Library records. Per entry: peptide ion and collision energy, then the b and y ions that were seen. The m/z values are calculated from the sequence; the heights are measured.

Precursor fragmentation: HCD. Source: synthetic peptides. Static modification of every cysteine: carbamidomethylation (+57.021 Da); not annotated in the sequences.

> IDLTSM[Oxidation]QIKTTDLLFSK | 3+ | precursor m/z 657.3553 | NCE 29
147.113 8 y1
229.118 66 b2
234.145 22 y2
342.202 9 b3
381.213 21 y3
443.250 4 b4
494.297 7 y4
526.803 4 y9++
607.381 16 y5
624.829 2 b11++
647.374 3 y11++
682.342 2 b12++
720.892 9 y12++
722.408 4 y6
764.408 54 y13++
805.376 3 b7
814.932 82 y14++
823.456 6 y7
871.474 93 y15++
924.504 12 y8
928.987 100 y16++
1052.599 15 y9
1165.683 4 y10
1248.650 1 b11
1293.741 2 y11
1363.677 1 b12
1476.761 1 b13

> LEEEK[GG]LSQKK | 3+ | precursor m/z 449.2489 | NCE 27
147.113 13 y1
243.134 26 b2
275.208 5 y2
372.177 4 b3
403.266 2 y3
423.264 8 y6++
487.785 11 y7++
490.298 18 y4
552.306 93 y8++
603.382 13 y5
616.828 100 y9++
845.520 4 y6
974.563 2 y7

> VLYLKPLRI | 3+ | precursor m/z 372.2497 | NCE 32
213.160 5 b2
249.674 3 y4++
288.203 4 y2
313.721 5 y5++
370.263 1 y6++
401.287 5 y3
451.795 10 y7++
498.340 100 y4
508.337 2 y8++
626.435 60 y5
739.519 35 y6
902.582 6 y7

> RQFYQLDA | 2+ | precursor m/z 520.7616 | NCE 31
205.082 35 y2
285.167 8 b2
298.153 3 b4++
318.166 5 y3
362.182 5 b5++
432.235 45 b3
595.299 58 b4
723.357 100 b5
836.441 29 b6
951.468 13 b7